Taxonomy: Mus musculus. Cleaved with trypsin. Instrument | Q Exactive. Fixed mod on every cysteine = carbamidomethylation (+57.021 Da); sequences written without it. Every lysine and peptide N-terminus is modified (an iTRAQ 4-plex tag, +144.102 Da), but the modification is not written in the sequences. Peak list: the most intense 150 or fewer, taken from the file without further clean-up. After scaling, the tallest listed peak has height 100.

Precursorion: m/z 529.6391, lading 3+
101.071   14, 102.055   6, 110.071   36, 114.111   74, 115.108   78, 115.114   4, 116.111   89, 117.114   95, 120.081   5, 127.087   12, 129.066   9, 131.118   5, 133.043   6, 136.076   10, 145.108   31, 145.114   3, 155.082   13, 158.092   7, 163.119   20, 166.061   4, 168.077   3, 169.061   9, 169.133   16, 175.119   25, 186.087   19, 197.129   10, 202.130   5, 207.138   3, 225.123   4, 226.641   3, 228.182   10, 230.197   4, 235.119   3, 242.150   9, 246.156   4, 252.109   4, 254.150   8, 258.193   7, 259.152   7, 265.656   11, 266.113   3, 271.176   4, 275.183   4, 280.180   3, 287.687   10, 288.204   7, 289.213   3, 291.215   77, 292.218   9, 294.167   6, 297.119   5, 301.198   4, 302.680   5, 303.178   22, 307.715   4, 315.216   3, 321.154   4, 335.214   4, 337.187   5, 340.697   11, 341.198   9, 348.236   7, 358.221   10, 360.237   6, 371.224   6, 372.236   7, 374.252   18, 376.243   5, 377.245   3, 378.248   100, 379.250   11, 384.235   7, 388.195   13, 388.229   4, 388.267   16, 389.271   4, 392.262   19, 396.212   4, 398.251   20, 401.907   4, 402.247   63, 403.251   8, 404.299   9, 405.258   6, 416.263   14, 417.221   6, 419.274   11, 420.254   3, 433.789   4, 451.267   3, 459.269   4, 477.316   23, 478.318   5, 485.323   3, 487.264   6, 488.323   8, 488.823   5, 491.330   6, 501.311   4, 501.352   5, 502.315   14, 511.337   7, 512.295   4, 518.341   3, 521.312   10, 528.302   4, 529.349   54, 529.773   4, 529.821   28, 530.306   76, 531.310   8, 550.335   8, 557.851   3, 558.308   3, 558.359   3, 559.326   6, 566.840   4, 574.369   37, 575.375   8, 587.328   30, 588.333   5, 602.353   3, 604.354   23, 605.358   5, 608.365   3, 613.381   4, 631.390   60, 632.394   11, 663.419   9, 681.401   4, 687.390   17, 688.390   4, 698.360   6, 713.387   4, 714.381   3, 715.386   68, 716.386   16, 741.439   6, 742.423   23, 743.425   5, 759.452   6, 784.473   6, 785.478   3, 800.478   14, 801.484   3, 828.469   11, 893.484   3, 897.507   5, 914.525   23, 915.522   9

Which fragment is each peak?
imm(Q)	101.071
tag reporter	114.111
tag reporter	115.108
tag reporter	115.114
tag reporter	116.111
tag reporter	117.114
int. GP-CO	127.087
tag ion	145.108
int. GP	155.082
int. QG-CO	158.092
int. PV-CO	169.133
int. QG	186.087
int. PV	197.129
b1+	202.130
int. QL	242.150
int. GPV	254.150
a2+	275.183
y4++	287.687
y1+	291.215
y1+ isotope	292.218
b2+	303.178
y2-H2O+	360.237
y6-H2O++	371.224
a3+	374.252
y2+	378.248
y2+ isotope	379.250
b3-H2O+	384.235
b3+	402.247
b3+ isotope	403.251
y3+	477.316
y3+ isotope	478.318
b4-H2O+	512.295
y4+	574.369
y4+ isotope	575.375
b5+	587.328
b5+ isotope	588.333
y5-H2O+	613.381
y5+	631.390
y5+ isotope	632.394
a6+	687.390
a6+ isotope	688.390
b6-NH3+	698.360
b6+	715.386
b6+ isotope	716.386
y6-H2O+	741.439
y6-NH3+	742.423
y6-NH3+ isotope	743.425
y6+	759.452
a7+	800.478
a7+ isotope	801.484
b7+	828.469

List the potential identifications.
  GTVQGQLQGPVSK - high, 99%

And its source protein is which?
Acylphosphatase-1 (Acyp1, P56376), residues 46 to 58.

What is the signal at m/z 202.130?
m/z 202.130 is identified as b1+, representing the first residue (G), charge 1+.